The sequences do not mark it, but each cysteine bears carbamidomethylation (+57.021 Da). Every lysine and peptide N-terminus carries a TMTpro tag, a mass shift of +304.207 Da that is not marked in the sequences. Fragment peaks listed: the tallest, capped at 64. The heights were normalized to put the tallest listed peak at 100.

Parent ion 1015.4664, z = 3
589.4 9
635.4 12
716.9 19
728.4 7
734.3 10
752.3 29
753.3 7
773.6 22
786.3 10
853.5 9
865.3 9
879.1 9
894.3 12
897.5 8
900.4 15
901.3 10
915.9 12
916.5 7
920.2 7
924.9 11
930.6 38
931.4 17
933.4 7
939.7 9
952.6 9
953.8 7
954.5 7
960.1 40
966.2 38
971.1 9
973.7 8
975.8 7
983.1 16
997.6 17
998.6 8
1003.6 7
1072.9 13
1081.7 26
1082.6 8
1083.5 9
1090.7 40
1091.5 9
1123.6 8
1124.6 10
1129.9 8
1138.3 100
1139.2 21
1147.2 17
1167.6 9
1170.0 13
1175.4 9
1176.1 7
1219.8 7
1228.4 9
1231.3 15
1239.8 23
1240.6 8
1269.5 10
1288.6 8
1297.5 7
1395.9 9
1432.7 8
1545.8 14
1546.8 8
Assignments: y7 = 752.3, y8 = 865.3, y9 = 966.2, y11 = 1167.6, b5 = 897.5, b7 = 1083.5, b9 = 1269.5, b10 = 1432.7, b11 = 1545.8, b12++ = 853.5, b14++ = 939.7, b15++ = 983.1, b17++ = 1090.7, b18++ = 1147.2, b19++ = 1175.4, b20++ = 1239.8, b21++ = 1297.5, y7-H2O = 734.3, b8-NH3 = 1123.6, b14-H2O++ = 930.6, b17-H2O++ = 1081.7, b18-H2O++ = 1138.3, b23-H2O++ = 1395.9, y7 isotope = 753.3, b11 isotope = 1546.8
Shortlist: {"SIQYTDAGEYICTASNTIGQDSQSM": 0.90}
Modifications: only the fixed ones
Chemical formula: C120[13C]7H199N31[15N]2O49S2
Calculated mass: 3043.3711 Da
Matched intensity: 51%
Bond coverage: 14 of 24
Protein's organism: Homo sapiens
Precursor neutral mass: 3043.377 Da
Specificity: one end was not made by the enzyme

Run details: The sample analysed here came from Homo sapiens. Sample details: material: retina (macular punch inferior to fovea); mixed in multiplex: post-mortem interval 12 h and 18 h, 7 donors; fraction: high pH fraction 22% acetonitrile. Protease: trypsin. Spectra were recorded on Orbitrap Eclipse using CID fragmentation. Expect fragment mass errors of up to 0.5 m/z.